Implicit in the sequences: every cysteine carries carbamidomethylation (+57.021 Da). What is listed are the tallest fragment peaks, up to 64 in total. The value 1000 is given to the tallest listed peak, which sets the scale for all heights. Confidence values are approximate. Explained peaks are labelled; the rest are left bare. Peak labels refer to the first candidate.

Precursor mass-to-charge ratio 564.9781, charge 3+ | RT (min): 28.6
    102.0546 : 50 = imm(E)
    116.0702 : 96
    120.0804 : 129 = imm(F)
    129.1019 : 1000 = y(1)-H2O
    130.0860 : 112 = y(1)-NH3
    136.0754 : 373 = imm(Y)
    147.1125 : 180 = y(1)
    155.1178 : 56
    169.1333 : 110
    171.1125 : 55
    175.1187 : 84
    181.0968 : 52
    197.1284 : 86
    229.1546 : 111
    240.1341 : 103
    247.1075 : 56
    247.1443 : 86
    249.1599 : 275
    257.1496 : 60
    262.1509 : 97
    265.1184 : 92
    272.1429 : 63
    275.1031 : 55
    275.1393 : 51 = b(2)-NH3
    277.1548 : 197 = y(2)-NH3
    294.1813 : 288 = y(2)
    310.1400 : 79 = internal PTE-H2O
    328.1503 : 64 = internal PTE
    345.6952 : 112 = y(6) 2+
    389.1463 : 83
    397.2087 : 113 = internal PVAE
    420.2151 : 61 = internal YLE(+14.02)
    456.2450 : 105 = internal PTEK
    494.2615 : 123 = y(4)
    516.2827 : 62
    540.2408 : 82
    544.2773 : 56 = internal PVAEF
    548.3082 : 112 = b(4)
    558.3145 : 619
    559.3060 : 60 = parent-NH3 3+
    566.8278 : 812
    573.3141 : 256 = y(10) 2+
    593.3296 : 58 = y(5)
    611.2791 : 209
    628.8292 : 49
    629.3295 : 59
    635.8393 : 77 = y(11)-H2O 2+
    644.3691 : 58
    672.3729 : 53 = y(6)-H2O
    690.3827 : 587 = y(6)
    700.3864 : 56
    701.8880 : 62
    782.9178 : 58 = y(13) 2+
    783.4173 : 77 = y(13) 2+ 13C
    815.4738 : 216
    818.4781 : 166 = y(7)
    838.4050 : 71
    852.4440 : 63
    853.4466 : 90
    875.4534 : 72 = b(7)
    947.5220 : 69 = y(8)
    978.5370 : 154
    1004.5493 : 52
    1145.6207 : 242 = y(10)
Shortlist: {"KYLE(+14.02)PTEKPVAEFK": 0.85}
Modified residues: methylation on E4 | Precursor error: -0.6 ppm | Bond coverage: 9 of 13 | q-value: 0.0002 | Neutral mass: 1691.912 Da | Stretches of unproven order: Y2-E4, P5-T6, A11-E12

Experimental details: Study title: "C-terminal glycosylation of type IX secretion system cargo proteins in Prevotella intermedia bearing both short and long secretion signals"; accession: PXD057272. Sample source (organism): Prevotella intermedia ATCC 25611 = DSM 20706. The sample: strain: ATCC 25611; medium: brain-heart infusion and tryptic soy broth with hemin, vitamin K and cysteine; time: 24 h growth. Protease used: trypsin. The measurements were made on Orbitrap Fusion Lumos.